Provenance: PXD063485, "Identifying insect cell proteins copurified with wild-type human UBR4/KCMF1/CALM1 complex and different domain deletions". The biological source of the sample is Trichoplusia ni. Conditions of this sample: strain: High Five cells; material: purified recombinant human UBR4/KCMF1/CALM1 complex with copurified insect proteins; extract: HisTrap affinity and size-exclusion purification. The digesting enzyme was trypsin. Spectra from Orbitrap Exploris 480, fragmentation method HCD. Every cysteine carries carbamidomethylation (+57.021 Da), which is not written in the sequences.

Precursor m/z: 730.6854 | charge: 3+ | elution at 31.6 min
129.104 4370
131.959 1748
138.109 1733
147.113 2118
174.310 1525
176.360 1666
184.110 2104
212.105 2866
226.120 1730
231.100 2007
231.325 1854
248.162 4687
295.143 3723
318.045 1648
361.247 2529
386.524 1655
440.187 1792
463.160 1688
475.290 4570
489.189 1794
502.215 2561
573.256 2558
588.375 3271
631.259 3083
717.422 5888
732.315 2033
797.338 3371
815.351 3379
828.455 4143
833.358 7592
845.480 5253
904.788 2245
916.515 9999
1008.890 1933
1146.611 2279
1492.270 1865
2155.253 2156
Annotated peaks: 147.113 [y1], 248.162 [y2], 361.247 [y3], 475.290 [y4], 588.375 [y5], 717.422 [y6], 845.480 [y7], 916.515 [y8], 1146.611 [y10], 502.215 [b4], 631.259 [b5], 732.315 [b6], 833.358 [b7], 573.256 [b10^2], 129.104 [y1-H2O], 828.455 [y7-NH3], 226.120 [b2-H2O], 815.351 [b7-H2O], 184.110 [int(PN-CO)], 212.105 [int(PN)], 231.100 [int(ET)], 489.189 [int(EEET)]
Call: DKEEETTPNTEAQEINITK (almost certain)
Modifications: none; Precursor mass error: +0.4 ppm; Bonds covered: 14 of 18; Measured neutral mass: 2189.034 Da